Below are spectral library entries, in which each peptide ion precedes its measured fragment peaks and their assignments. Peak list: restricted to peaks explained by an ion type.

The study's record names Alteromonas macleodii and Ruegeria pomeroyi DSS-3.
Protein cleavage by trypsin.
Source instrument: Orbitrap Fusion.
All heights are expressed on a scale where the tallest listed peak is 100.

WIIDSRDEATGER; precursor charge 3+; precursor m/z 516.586
158.0923 5 y1-NH3
159.0916 30 Imm-W
175.1188 21 y1
187.0711 1 GE internal
201.1233 6 ID-CO internal
229.1181 5 ID internal
272.1754 45 a2
300.1708 6 b2
344.1552 2 y3-NH3
359.1669 3 DSR internal
361.1813 3 y3
445.2053 1 y4-NH3
458.7109 1 y8-NH3(2+)
462.2299 5 y4
501.7335 4 y9-H2O(2+)
510.7384 100 y9(2+)
533.2675 6 y5
559.2495 4 y10-H2O(2+)
559.7422 2 y10-NH3(2+)
568.2522 20 y10(2+)
615.7881 2 y11-H2O(2+)
624.7937 62 y11(2+)
662.3080 7 y6
672.3276 2 y12-H2O(2+)
681.3352 37 y12(2+)
759.3276 1 y7-H2O
777.3361 7 y7
1003.4426 3 y9-NH3
1118.4717 4 y10-NH3
ID confidence: 0.99

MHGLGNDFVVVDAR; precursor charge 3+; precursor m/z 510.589
158.0915 8 y1-NH3
175.1188 51 y1
229.1314 6 y2-NH3
246.1559 100 y2
269.1064 22 b2
326.1277 12 b3
344.1546 5 y3-NH3
361.1822 19 y3
363.1543 5 b7(2+)
439.2104 7 b4
460.2514 27 y4
496.2309 5 b5
559.3198 60 y5
658.3876 25 y6
708.2812 4 b7-NH3
725.3020 33 b7
844.3752 9 a8
872.3695 18 b8
971.4425 6 b9
ID confidence: 0.99